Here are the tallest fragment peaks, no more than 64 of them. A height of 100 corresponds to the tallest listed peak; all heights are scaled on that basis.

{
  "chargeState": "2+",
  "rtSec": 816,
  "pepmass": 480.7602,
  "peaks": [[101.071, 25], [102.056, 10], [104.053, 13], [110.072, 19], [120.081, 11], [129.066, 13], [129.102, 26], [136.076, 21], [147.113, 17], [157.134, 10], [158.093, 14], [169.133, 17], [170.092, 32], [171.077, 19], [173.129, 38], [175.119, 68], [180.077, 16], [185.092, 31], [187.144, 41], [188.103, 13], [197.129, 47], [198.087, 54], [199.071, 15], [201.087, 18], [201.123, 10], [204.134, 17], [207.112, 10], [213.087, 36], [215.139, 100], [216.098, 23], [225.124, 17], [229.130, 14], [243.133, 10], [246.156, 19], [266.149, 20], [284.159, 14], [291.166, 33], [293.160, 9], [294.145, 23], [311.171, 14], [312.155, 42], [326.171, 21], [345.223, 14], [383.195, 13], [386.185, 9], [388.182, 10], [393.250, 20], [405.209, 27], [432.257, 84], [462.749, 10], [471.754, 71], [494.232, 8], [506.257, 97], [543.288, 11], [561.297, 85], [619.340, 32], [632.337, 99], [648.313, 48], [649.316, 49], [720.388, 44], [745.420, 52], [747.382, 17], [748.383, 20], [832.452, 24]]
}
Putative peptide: QSLAESVAR
Est. probability: 0.99
Chemical formula: C39H69N13O15
Monoisotopic mass: 959.5036 Da
Mass error: +2.3 ppm
Share of listed intensity explained: 45%
From protein: Uncharacterized protein (CHLRE_10g458600v5, A0A2K3DBQ1)
Location: 119-127
Measured neutral mass: 959.506 Da
Interpreted peaks: y6 = 632.337; y5 = 561.297; y4 = 432.257; prec-H2O++ = 471.754; y1 = 175.119; b2-H2O = 198.087; y7 = 745.420; b3-NH3 = 312.155; internal SL-CO = 173.129; a1 = 101.071; y8 = 832.452; b2 = 216.098; y2 = 246.156; internal AE = 201.087; b2-NH3 = 199.071; b3-H2O = 311.171; y2-NH3 = 229.130; y1-NH3 = 158.093; y3 = 345.223; a2 = 188.103; b4-NH3 = 383.195; y5-H2O = 543.288; immonium E = 102.056; internal SL = 201.123

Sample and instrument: The sample analysed here came from Chlamydomonas reinhardtii. The study asks how different transition zone proteins control the protein composition of cilia in Chlamydomonas reinhardtii. Cilia were isolated from wild type and three transition zone mutants (tctn1, cep290, nphp4) and profiled by label-free proteomics. The digesting enzyme was trypsin. Acquired on Q Exactive HF with HCD.